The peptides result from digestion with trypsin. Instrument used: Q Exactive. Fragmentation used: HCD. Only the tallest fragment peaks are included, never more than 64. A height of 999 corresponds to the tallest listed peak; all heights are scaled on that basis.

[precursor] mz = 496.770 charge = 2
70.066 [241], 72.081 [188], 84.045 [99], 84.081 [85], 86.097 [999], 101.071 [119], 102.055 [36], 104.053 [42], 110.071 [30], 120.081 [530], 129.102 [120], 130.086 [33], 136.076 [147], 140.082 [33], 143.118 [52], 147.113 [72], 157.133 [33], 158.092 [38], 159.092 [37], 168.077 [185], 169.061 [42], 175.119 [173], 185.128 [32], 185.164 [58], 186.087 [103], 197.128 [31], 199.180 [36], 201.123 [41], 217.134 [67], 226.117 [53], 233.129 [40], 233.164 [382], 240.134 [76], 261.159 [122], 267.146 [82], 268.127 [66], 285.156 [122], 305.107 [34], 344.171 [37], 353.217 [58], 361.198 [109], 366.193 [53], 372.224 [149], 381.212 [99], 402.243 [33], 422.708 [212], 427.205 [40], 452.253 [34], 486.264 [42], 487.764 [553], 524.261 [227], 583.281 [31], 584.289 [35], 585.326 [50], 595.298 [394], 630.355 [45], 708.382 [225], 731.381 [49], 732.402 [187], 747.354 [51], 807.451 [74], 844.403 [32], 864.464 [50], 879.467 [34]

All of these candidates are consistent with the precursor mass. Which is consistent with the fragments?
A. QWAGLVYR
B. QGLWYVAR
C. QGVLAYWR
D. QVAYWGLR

Choice C, QGVLAYWR.

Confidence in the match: 99%
Ions assigned:
72.081: V immonium
84.045: Q-NH3 immonium
86.097: L/I immonium
101.071: a1
136.076: Y immonium
157.133: LA-CO internal
158.092: a2
159.092: W immonium
168.077: b2-H2O
169.061: b2-NH3
175.119: y1
185.128: LA internal
186.087: b2
267.146: b3-H2O
268.127: b3-NH3
285.156: b3
344.171: y2-NH3
361.198: y2
381.212: b4-NH3
452.253: b5-NH3
487.764: p-H2O++
524.261: y3
595.298: y4
708.382: y5
807.451: y6
864.464: y7